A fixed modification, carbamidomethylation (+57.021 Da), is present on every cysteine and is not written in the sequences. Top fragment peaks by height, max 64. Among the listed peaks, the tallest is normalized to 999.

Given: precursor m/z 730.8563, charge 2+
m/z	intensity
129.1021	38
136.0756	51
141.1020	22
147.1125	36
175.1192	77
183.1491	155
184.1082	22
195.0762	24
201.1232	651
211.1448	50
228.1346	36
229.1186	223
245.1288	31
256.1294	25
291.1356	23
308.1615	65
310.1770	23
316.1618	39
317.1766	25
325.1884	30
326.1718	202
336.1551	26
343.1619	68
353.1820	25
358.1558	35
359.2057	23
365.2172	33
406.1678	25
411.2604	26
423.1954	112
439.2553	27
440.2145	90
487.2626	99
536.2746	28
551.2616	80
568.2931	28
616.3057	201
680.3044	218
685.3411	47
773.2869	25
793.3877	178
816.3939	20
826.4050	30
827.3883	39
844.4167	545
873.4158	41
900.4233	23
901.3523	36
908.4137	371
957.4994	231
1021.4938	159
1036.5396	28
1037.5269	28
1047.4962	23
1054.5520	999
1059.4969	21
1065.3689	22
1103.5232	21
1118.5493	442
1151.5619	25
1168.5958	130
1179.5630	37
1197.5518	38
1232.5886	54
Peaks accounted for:
175.12  y(1)
551.26  y(4)
680.30  y(5)
793.39  y(6)
908.41  y(7)
1021.49  y(8)
1118.55  y(9)
1232.59  y(10)
229.12  b(2)
343.16  b(3)
440.21  b(4)
359.21  y(3)-CH4SO
487.26  y(4)-CH4SO
616.31  y(5)-CH4SO
844.42  y(7)-CH4SO
957.50  y(8)-CH4SO
1054.55  y(9)-CH4SO
1168.60  y(10)-CH4SO
536.27  b(5)-NH3
201.12  a(2)
183.15  int(PL-CO)
211.14  int(PL)
228.13  int(IN)
325.19  int(INP)
326.17  int(PLD)
439.26  int(PLDI)
Hits:
1. DINPLDIEQTM(+15.99)R | 99%
Modified residues: oxidation on M11
Chemical formula: C60H101N17O23S
Calculated mass: 1459.6977 Da
Precursor error: +0.2 ppm
Matched intensity: 81%
Backbone bonds with an ion: 8 of 11
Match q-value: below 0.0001
Measured neutral mass: 1459.698 Da
Order taken from the database: D1-I2, Q9-M11

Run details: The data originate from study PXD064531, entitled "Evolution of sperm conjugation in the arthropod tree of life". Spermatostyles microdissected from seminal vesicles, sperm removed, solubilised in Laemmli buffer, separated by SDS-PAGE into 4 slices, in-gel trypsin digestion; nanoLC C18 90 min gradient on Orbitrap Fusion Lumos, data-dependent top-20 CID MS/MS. Digest: trypsin. Analysis was carried out on Orbitrap Fusion Lumos.